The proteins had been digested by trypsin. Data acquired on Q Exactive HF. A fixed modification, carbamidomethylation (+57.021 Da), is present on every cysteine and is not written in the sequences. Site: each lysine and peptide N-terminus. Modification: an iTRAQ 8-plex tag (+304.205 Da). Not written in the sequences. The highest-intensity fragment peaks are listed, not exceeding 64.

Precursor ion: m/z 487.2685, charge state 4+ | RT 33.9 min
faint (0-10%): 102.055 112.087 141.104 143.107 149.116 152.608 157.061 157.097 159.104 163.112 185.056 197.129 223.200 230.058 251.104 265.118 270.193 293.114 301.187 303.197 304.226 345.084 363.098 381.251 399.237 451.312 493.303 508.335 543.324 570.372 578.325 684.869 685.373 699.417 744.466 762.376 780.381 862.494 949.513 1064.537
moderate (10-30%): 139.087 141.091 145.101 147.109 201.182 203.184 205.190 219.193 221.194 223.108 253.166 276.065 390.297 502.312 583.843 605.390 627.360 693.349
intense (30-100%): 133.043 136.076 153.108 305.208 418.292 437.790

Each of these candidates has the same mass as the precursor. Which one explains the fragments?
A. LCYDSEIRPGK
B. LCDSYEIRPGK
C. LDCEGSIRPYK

LCDSYEIRPGK (B).

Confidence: 99%
Labelled peaks: immonium E (102.055) | immonium R-NH3 (112.087) | immonium C(cam) (133.043) | immonium Y (136.076) | y3^2 (303.197) | intact tag (305.208) | internal CDS-H2O (345.084) | internal CDS (363.098) | y4^2 (381.251) | a1 (390.297) | b1 (418.292) | y5^2 (437.790) | y1 (451.312) | y6-H2O^2 (493.303) | y6^2 (502.312) | y2 (508.335) | b2 (578.325) | y7^2 (583.843) | y3 (605.390) | y8^2 (627.360) | y9^2 (684.869) | y9^2 M+1 (685.373) | b3 (693.349) | y4-NH3 (744.466) | b4-H2O (762.376) | b4 (780.381)